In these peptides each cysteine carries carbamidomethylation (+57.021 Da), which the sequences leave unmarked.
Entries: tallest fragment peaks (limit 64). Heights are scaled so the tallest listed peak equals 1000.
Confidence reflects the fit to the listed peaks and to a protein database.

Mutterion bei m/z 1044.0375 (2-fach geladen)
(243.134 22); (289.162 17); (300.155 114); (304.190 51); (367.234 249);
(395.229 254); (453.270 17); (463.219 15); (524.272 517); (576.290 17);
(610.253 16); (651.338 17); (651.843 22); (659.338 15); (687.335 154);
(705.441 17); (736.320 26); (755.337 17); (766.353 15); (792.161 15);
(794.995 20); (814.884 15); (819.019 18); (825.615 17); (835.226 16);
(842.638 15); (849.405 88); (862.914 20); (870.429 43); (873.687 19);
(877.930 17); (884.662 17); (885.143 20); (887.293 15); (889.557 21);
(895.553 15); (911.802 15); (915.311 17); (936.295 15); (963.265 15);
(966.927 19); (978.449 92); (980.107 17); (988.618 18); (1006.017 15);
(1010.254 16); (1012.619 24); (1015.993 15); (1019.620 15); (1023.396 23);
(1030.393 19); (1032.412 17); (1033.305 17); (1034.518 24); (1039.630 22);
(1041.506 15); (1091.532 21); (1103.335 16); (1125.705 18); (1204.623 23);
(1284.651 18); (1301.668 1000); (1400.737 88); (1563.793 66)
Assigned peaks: y(10) (1301.668), b(5) (524.272), b(4) (395.229), a(4) (367.234), b(6) (687.335), int. GLE (300.155), y(7) (978.449), y(6) (849.405), y(11) (1400.737), y(12) (1563.793), y(5) (736.320), y(9) (1204.623), int. LE (243.134), y(10)(2+) iso1 (651.843), y(8) (1091.532), y(10)-NH3 (1284.651), y(10)(2+) (651.338), int. PLLE (453.270), y(4) (576.290), y(2) (289.162), int. GLEY (463.219), a(6) (659.338)
Candidate peptides: {"[-17.0265]-QIGLEYVPLLEICTWNR": "99%"}
Elemental formula: C96H147N23O27S
Precursor error: +2.3 ppm
From protein: Sll0914 protein (sll0914, P74310)
Residues: 333-349
Measured neutral mass: 2086.060 Da

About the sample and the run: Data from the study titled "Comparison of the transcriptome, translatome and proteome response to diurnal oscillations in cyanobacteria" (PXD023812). Derived from Synechocystis sp. PCC 6803 substr. GT-I. Sample details: strain: PCC 6803 substrain GT-I; material: cells; medium: BG-11; setting: turbidostat photobioreactor, artificial day-night light regime, 7% CO2. Enzyme used for proteolysis: trypsin. Fragmentation: HCD; instrument: Q Exactive HF.